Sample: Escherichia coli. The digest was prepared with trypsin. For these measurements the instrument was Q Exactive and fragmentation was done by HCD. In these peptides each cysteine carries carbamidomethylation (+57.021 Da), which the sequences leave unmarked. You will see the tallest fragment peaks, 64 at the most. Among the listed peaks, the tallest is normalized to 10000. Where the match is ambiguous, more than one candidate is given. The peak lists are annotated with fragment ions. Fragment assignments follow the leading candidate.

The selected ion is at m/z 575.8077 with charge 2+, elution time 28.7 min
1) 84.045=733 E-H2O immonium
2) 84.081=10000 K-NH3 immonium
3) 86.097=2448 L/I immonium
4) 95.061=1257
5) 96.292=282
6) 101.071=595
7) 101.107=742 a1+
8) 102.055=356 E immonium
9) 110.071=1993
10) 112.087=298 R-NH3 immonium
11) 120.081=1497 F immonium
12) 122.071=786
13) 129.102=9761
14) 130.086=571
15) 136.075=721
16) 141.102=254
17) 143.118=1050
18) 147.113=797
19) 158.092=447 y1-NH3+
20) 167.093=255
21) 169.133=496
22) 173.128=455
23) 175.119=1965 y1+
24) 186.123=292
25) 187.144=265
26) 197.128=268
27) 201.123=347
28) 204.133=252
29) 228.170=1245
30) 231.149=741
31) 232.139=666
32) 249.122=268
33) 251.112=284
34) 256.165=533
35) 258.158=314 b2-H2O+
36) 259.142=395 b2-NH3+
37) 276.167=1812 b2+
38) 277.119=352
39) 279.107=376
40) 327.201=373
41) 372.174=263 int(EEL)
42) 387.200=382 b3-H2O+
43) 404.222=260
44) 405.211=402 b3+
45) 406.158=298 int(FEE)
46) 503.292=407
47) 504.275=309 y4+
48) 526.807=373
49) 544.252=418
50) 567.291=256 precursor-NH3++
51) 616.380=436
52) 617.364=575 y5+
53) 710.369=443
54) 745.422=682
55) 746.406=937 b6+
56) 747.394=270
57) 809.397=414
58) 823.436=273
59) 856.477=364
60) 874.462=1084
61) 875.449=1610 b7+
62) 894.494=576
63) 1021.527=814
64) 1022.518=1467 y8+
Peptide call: KFEELVQ[Deamidated]TR 25%; else KFEELVQTR picked at isotope +1 5%; else something unlisted 70%
The 1 Da shift has two readings: isotope or deamidation.